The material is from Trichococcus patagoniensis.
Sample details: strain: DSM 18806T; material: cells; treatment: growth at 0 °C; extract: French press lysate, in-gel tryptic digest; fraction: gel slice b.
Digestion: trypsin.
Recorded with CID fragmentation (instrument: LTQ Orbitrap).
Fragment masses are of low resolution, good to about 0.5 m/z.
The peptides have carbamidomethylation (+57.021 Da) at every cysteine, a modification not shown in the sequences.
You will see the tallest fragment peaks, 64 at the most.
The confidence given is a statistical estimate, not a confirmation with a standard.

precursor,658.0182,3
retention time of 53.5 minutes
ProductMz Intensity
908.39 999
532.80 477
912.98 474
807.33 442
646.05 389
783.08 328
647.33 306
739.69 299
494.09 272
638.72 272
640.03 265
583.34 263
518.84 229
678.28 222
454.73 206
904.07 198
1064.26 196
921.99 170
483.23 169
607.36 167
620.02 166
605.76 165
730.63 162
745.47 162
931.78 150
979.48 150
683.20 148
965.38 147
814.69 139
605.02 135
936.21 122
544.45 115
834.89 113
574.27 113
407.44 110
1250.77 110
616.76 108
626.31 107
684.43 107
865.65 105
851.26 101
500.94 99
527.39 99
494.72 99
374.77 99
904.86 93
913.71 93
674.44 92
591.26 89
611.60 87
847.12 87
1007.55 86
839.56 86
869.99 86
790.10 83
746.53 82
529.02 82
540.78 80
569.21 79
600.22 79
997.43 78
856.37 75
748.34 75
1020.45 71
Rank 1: KTESYLENVTEALSFLK 0.99
Modifications: none | Theoretical neutral mass: 1971.0201 Da | Precursor mass error: +6.4 ppm | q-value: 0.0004 | From protein: V/A-type H+-transporting ATPase subunit I (C8U37_101249, A0A2T5IRF8) | Residues: 60-76 | Species: Trichococcus patagoniensis | Precursor neutral mass: 1971.033 Da
Identified fragments:
m/z 908.39: y8
m/z 532.80: b9^2+
m/z 807.33: y7
m/z 783.08: b14^2+
m/z 739.69: b13^2+
m/z 494.09: y4
m/z 583.34: b10^2+
m/z 678.28: y6
m/z 454.73: y8^2+
m/z 1064.26: b9
m/z 483.23: b8^2+
m/z 607.36: y5
m/z 683.20: b12^2+
m/z 965.38: b8
m/z 851.26: b7
m/z 591.26: b5-H2O
m/z 1007.55: y9